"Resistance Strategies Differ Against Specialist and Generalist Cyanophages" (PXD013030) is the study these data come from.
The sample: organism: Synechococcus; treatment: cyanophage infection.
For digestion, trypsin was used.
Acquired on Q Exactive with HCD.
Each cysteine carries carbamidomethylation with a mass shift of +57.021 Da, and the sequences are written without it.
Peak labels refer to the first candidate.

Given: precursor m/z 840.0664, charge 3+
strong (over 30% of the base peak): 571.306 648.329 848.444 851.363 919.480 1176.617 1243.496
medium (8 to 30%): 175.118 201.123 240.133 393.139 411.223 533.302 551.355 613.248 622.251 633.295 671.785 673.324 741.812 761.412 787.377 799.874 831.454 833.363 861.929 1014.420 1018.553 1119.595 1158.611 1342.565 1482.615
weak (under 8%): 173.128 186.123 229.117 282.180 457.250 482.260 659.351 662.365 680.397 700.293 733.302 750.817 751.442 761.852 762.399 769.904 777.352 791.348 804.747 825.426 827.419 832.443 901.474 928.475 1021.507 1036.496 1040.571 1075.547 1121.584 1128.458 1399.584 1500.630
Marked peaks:
175.12 y1 +R
533.30 y5
648.33 y6 +D
761.41 y7 +I
848.44 y8 +S
919.48 y9 +A
1018.55 y10 +V
1119.60 y11 +T
1176.62 y12 +G
633.30 b5
851.36 b6 +W[Dioxidation]
1014.42 b7 +Y
1243.50 b9 +ND
622.25 b9(2+)
1342.57 b10 +V
671.79 b10(2+)
1399.58 b11 +G
700.29 b11(2+)
1500.63 b12 +T
750.82 b12(2+)
901.47 y9-H2O
1158.61 y12-H2O
613.25 b9-H2O(2+)
1482.62 b12-H2O
741.81 b12-H2O(2+)
791.35 b13-H2O(2+)
173.13 internal-TV-CO
201.12 internal-TV
229.12 internal-ID
393.14 internal-YND
Top hit: RPESYW[Dioxidation]YNDVGTVASIDTSGIR
Confidence: 90%
Other candidates: nothing close
Precursor mass error: +0.1 ppm; Share of listed intensity explained: 67%; Residues whose order the peaks leave open: R1-Y5, N8-D9, T18-I21